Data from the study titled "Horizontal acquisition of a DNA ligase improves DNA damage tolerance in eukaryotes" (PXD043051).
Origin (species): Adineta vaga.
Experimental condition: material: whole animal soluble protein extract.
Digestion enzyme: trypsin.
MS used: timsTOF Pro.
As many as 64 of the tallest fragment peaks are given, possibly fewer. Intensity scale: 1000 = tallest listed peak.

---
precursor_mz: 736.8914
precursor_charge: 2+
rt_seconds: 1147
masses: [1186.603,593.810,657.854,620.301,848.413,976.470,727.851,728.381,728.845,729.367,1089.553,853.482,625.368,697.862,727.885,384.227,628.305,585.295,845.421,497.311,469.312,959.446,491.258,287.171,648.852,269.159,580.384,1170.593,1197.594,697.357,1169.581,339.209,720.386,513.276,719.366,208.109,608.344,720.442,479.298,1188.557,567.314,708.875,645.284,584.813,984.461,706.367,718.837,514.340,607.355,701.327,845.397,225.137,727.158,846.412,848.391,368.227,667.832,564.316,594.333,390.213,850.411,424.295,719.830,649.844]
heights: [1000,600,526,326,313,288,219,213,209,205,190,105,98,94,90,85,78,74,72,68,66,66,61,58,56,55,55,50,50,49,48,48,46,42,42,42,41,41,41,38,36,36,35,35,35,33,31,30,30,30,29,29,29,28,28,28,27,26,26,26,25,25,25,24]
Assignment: GTKPLQLDENTTR (firm)
Modified residues: none
Elemental formula: C61H105N19O23
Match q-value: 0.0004
Order not shown by the fragments: G1-T2, L7-D8, N10-R13
What each peak is: y4 (491.258), y5 (620.301), y7 (848.413), y8 (976.470), y9 (1089.553), y10 (1186.603), y10++ (593.810), y11++ (657.854), b3 (287.171), b4 (384.227), b5 (497.311), b6 (625.368), b8 (853.482), y8-NH3 (959.446), y10-NH3 (1169.581), y10-NH3++ (585.295), y11-H2O++ (648.852), b3-H2O (269.159), b5-H2O (479.298), b6-H2O (607.355), b6-NH3 (608.344), b7-H2O (720.442), a5 (469.312), precursor-H2O++ (727.885), precursor-NH3++ (728.381), PLQLD internal (567.314), y10-NH3 isotope (1170.593)